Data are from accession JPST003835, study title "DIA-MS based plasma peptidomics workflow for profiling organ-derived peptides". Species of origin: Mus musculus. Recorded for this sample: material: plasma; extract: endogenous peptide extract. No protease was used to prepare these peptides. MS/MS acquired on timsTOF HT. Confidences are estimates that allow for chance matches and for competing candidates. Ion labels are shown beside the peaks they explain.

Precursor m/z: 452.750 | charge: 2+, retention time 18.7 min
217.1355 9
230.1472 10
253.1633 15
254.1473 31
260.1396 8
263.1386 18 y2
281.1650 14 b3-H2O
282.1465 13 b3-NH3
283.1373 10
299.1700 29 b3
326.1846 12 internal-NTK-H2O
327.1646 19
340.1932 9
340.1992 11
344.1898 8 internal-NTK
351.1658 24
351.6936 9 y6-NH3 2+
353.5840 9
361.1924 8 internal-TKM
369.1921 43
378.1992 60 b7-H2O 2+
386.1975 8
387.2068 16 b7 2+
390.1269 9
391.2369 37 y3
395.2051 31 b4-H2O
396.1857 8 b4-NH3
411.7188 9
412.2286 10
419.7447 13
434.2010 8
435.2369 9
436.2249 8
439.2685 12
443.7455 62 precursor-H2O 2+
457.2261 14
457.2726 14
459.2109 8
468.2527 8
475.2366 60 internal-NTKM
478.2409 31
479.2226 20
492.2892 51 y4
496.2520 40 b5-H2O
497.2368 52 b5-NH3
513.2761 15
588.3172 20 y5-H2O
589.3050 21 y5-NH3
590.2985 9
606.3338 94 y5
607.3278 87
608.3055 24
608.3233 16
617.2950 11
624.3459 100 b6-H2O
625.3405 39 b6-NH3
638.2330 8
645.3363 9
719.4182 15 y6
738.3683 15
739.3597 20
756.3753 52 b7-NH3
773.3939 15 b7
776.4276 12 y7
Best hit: QGINTKMI
Match confidence: 0.99
Modifications: none
Share of listed intensity explained: 60%
Bonds covered: 7 of 7
Protein: Aldehyde oxidase 3 (Aox3, G3X982)
Protein positions: 1045-1052
Precursor neutral mass: 903.485 Da